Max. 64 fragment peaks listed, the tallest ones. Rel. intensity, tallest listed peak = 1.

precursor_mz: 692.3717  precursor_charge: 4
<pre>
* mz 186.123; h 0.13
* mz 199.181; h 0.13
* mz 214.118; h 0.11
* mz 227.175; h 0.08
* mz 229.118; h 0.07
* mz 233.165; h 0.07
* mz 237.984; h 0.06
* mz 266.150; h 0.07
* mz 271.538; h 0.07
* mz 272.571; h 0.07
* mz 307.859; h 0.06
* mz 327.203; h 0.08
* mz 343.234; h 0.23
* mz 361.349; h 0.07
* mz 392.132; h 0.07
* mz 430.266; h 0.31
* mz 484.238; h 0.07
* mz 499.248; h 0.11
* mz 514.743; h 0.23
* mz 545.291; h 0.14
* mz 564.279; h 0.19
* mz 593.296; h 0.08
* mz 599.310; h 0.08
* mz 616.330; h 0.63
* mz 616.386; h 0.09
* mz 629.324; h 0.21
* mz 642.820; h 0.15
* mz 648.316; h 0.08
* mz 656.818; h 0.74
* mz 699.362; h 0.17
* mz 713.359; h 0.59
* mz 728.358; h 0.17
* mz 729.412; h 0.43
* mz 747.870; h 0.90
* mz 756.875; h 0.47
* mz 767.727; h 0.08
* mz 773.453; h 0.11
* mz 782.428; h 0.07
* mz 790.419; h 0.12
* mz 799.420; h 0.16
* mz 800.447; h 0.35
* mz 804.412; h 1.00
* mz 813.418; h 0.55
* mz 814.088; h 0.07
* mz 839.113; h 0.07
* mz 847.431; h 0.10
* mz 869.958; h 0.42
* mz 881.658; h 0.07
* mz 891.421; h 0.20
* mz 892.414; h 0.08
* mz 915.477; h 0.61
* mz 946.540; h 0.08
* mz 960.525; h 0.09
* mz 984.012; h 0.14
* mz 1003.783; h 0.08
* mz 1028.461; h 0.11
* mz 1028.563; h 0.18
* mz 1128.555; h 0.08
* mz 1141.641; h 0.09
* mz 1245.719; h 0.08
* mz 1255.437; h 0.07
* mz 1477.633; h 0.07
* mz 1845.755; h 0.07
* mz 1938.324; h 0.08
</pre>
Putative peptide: REDVVEYHVGQISLLIDALADSPVK
Chance of being right: 99%
Modifications: none
Theoretical neutral mass: 2765.4600 Da
Matched intensity: 72%
Bonds covered: 17 of 24
Source protein: NAD-dependent epimerase/dehydratase domain-containing protein (CT0189, Q8KFY1)
Location: 80-104
Taxon: Chlorobaculum tepidum
Observed mass: 2765.458 Da
Order not shown by the fragments: R1-V5, G10-Q11, P23-K25
Annotation:
199.181 LL-CO internal
227.175 LL internal
229.118 VE internal
343.234 y3
430.266 y4
514.743 b8(2+)
545.291 y5
564.279 b9(2+)
599.310 b5
616.330 y6
656.818 b11(2+)
713.359 b12(2+)
728.358 b6
729.412 y7
747.870 b13-H2O(2+)
756.875 b13(2+)
800.447 y8
804.412 b14-H2O(2+)
813.418 b14(2+)
869.958 b15(2+)
891.421 b7
915.477 y9
984.012 b17(2+)
1028.563 y10
1141.641 y11

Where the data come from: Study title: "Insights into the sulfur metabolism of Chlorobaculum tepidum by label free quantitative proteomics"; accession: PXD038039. Organism(s): Chlorobaculum tepidum TLS. Experimental condition: material: whole cell lysate; time: 40 hours post incubation. Proteins were subjected to digestion with trypsin. Fragment ions were generated by HCD.